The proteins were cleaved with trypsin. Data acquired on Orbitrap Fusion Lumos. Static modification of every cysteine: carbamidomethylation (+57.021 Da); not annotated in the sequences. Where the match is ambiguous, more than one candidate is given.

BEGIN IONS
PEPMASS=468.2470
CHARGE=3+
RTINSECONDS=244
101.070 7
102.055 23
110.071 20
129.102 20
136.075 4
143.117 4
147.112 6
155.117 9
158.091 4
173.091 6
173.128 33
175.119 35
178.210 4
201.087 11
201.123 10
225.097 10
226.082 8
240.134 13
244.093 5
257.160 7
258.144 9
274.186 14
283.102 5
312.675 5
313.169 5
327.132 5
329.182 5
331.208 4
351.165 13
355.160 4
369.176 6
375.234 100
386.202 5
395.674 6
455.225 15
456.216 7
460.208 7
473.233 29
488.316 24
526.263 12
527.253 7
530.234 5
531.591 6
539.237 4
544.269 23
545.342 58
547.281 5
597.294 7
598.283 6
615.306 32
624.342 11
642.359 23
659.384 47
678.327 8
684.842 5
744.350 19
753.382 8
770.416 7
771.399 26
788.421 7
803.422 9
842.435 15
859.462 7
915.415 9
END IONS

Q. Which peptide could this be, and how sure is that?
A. KENTAAENGLTVR (almost certain)

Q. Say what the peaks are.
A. immonium E (102.055) | y1-NH3+ (158.091) | int TA (173.091) | int TV-CO (173.128) | y1+ (175.119) | int AE (201.087) | int TV (201.123) | int EN-H2O (226.082) | b2-H2O+ (240.134) | int EN (244.093) | y2-NH3+ (257.160) | b2+ (258.144) | y2+ (274.186) | b3-NH3+ (355.160) | y3+ (375.234) | y7-NH3++ (386.202) | b4-H2O+ (455.225) | b4+ (473.233) | y4+ (488.316) | b5-H2O+ (526.263) | b5+ (544.269) | y5+ (545.342) | b6-H2O+ (597.294) | b6-NH3+ (598.283) | b6+ (615.306) | y6-NH3+ (642.359) | y6+ (659.384) | b7+ (744.350) | y7-H2O+ (770.416) | y7-NH3+ (771.399) | y7+ (788.421) | y8-NH3+ (842.435) | y8+ (859.462) | b9+ (915.415)

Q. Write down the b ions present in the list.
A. b2, b4, b5, b6, b7 and b9.

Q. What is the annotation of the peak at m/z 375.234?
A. The identity of the m/z 375.234 peak is y3+: the last 3 residues (TVR), charge 1+.